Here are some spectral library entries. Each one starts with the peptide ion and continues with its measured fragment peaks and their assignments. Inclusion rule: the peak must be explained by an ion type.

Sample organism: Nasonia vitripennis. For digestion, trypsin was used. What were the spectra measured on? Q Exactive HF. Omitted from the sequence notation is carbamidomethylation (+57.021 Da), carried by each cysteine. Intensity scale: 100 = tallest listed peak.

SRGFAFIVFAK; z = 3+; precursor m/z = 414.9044
86.097:65 Imm-L/I;
120.081:100 Imm-F;
129.102:17 y1-H2O;
130.086:9 y1-NH3;
147.112:28 y1;
185.165:10 internal-IV-CO;
191.117:5 internal-FA-CO;
200.139:7 y2-H2O;
201.123:2 y2-NH3;
213.159:9 internal-IV;
218.149:37 y2;
219.111:4 internal-FA;
219.149:11 internal-VF-CO;
227.113:2 b2-NH3;
232.647:1 y4++;
233.165:10 internal-FI-CO;
244.140:3 b2;
247.143:13 internal-VF;
260.137:1 b5++;
261.159:4 internal-FI;
318.179:5 internal-VFA;
360.225:6 internal-FIV;
365.217:43 y3;
420.237:6 a4;
448.230:14 b4;
464.285:57 y4;
491.271:25 a5;
519.266:56 b5;
577.368:23 y5;
638.339:30 a6;
666.334:63 b6;
724.433:5 y6;
751.422:7 a7;
779.416:9 b7
ID confidence: high, 99%

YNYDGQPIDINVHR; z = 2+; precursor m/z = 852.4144
136.076:43 Imm-Y;
175.119:22 y1;
261.087:6 b2-NH3;
278.113:32 b2;
301.115:13 internal-DGQ;
312.177:7 y2;
525.292:9 y4;
638.374:16 y5;
753.403:16 y6;
946.502:45 y8-NH3;
963.537:100 y8;
1148.624:15 y10;
1263.643:13 y11;
1426.713:7 y12
ID confidence: high, 99%

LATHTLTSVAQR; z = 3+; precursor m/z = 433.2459
101.071:14 Imm-Q;
110.072:64 Imm-H;
157.134:49 a2;
158.092:13 y1-NH3;
175.119:60 y1;
185.128:28 b2;
286.151:7 y2-NH3;
303.177:19 y2;
374.215:100 y3;
473.282:33 y4;
497.774:14 y9-H2O++;
506.268:7 b5-H2O;
524.281:17 b5;
560.317:60 y5;
619.355:7 b6-H2O;
637.364:13 b6;
661.363:35 y6;
774.442:17 y7;
875.490:22 y8
ID confidence: high, 99%

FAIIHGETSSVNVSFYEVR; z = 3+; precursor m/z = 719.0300
175.119:21 y1;
186.123:13 internal-VN-CO;
191.117:6 a2;
214.119:8 internal-VN;
219.112:9 b2;
274.187:16 y2;
403.227:7 y3;
566.294:21 y4;
582.335:7 b5;
713.361:37 y5;
768.403:9 b7;
800.393:100 y6;
869.449:9 b8;
899.462:22 y7;
938.461:6 b9-H2O;
996.478:8 y8-NH3;
1013.503:31 y8;
1025.506:24 b10-H2O;
1043.514:11 b10;
1124.571:14 b11-H2O;
1142.572:6 b11;
1256.631:16 b12
ID confidence: high, 99%

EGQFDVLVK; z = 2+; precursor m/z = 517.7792
72.081:47 Imm-V;
84.045:17 Imm-E-H2O;
84.081:19 Imm-K-NH3;
86.097:100 Imm-L/I;
101.071:24 Imm-Q;
102.055:15 a1;
120.081:36 Imm-F;
129.102:37 y1-H2O;
130.086:26 y1-NH3;
147.113:51 y1;
169.061:21 b2-H2O;
185.165:33 internal-VL-CO;
186.087:20 internal-GQ;
213.160:14 internal-VL;
246.181:25 y2;
297.119:49 b3-H2O;
328.186:11 internal-DVL;
359.265:19 y3;
362.170:7 internal-FDV;
415.743:7 y7-H2O++;
458.333:15 y4;
475.253:5 internal-FDVL;
559.216:10 b5-H2O;
573.362:28 y5;
720.428:30 y6
ID confidence: high, 99%